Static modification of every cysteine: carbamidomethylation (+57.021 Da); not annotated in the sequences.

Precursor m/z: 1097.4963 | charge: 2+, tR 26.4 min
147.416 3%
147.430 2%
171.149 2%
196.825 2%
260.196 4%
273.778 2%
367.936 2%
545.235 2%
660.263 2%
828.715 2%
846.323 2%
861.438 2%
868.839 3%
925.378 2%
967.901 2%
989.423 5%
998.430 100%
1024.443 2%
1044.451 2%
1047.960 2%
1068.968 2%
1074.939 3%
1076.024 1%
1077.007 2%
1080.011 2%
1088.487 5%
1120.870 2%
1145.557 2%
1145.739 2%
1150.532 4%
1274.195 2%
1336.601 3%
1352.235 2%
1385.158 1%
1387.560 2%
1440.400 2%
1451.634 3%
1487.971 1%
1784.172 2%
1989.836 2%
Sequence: VVPGQFDDADSSDSENRDLK
Confidence in the match: highly likely
Mods: none
Formula: C90H140N26O38
Mass error: -1.9 ppm
Bond coverage: 8 of 19
Identified fragments:
147.416 3% (none)
147.430 2% (none)
171.149 2% (a2)
196.825 2% (none)
260.196 4% (y2)
273.778 2% (none)
367.936 2% (none)
545.235 2% (int. PGQFD)
660.263 2% (int. PGQFDD)
828.715 2% (none)
846.323 2% (none)
861.438 2% (y7)
868.839 3% (none)
925.378 2% (none)
967.901 2% (b18++)
989.423 5% (y18-H2O++)
998.430 100% (y18++)
1024.443 2% (b19++)
1044.451 2% (b10)
1047.960 2% (y19++)
1068.968 2% (none)
1074.939 3% (none)
1076.024 1% (none)
1077.007 2% (none)
1080.011 2% (none)
1088.487 5% (p-H2O++)
1120.870 2% (none)
1145.557 2% (none)
1145.739 2% (none)
1150.532 4% (y10)
1274.195 2% (none)
1336.601 3% (y12)
1352.235 2% (none)
1385.158 1% (none)
1387.560 2% (none)
1440.400 2% (none)
1451.634 3% (y13)
1487.971 1% (none)
1784.172 2% (none)
1989.836 2% (none)

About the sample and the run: Conditions of this sample: run type: standard. Fragmentation method: HCD. Origin: chemical peptide synthesis.